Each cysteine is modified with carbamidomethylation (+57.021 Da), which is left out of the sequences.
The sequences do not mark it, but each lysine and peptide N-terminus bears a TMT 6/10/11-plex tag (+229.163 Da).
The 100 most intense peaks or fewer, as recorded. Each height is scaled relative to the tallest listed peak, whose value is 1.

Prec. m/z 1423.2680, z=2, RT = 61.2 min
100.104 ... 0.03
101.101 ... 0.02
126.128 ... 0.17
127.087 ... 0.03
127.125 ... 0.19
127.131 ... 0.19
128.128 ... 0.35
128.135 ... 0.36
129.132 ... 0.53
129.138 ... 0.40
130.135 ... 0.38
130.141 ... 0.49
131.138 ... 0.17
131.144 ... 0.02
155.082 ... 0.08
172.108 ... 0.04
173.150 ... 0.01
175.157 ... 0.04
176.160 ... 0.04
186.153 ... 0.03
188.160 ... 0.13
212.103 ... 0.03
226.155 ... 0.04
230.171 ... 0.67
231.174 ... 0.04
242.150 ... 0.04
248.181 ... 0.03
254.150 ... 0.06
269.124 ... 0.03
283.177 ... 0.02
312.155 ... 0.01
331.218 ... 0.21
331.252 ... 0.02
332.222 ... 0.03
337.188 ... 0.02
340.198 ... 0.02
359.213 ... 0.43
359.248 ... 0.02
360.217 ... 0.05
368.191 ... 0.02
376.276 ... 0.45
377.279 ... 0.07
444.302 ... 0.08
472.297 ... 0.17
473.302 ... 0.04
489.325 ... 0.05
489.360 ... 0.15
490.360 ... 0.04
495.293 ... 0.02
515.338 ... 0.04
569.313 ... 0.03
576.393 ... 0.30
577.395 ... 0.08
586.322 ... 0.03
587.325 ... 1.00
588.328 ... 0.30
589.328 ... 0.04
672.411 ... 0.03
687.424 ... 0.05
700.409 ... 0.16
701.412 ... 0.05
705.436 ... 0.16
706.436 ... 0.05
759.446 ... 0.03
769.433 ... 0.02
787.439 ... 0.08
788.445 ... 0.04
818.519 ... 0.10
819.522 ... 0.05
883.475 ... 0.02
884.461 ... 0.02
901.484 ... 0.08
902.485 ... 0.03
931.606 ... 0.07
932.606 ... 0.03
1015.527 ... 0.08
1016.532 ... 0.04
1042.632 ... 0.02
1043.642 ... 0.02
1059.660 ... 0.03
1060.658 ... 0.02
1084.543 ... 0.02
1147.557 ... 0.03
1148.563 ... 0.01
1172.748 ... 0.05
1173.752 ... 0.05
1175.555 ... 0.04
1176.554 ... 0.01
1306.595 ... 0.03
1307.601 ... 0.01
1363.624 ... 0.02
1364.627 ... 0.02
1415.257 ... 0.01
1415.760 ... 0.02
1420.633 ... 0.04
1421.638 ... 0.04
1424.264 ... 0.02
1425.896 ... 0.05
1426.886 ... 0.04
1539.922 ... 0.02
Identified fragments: y1 +K 376.276, y2 +L 489.360, y3 +S 576.393, y4 +E 705.436, y5 +L 818.519, y6 +L 931.606, y7 +Q 1059.660, y8 +L 1172.748, y11 +PGV 1425.896, y13 +GG 1539.922, b1 +E 359.213, b2 +L 472.297, b3 +D 587.325, b4 +L 700.409, b5 +S 787.439, b6 +N 901.484, b7 +N 1015.527, b8 +C 1175.555, b9 +M 1306.595, b10 +G 1363.624, b11 +G 1420.633, y1-NH3 359.248, y4-H2O 687.424, y7-NH3 1042.632, b3-H2O 569.313, b5-H2O 769.433, b6-H2O 883.475, b6-NH3 884.461, a1 331.218, a2 444.302, a4 672.411, a5 759.446, a8 1147.557, internal GP-CO 127.087, internal GP 155.082, internal GGP 212.103, internal LQ 242.150, internal PGV 254.150, internal GGPG 269.124, internal PGVLQ 495.293, intact tag 230.171, reporter 126.128, reporter 127.125, reporter 127.131, reporter 128.128, reporter 128.135, reporter 129.132, reporter 129.138, reporter 130.135, reporter 130.141, reporter 131.138, reporter 131.144, intact tag M+1 231.174, a1 M+1 332.222, b1 M+1 360.217, y1 M+1 377.279, b2 M+1 473.302, y2 M+1 490.360, y3 M+1 577.395, b3 M+1 588.328, b3 M+2 589.328, b4 M+1 701.412, y4 M+1 706.436, b5 M+1 788.445, y5 M+1 819.522, b6 M+1 902.485, y6 M+1 932.606, b7 M+1 1016.532, y7-NH3 M+1 1043.642, y7 M+1 1060.658, a8 M+1 1148.563, y8 M+1 1173.752, b8 M+1 1176.554, b9 M+1 1307.601, b10 M+1 1364.627, b11 M+1 1421.638
Peptide candidates:
1. ELDLSNNCMGGPGVLQLLESLK, 0.99
Formula: C117[13C]8H211N29[15N]2O39S2; Theoretical neutral mass: 2844.5131 Da; Intensity explained: 93%; Backbone bonds with an ion: 19 of 21; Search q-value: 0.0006; Source protein: Ribonuclease inhibitor (Rnh1, Q91VI7); Measured neutral mass: 2844.521 Da; Order not fixed by the main ion series: P12-V14

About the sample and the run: This sample is of Mus musculus origin. The proteins were cleaved with trypsin. Spectra were acquired by HCD fragmentation; the instrument was Q Exactive.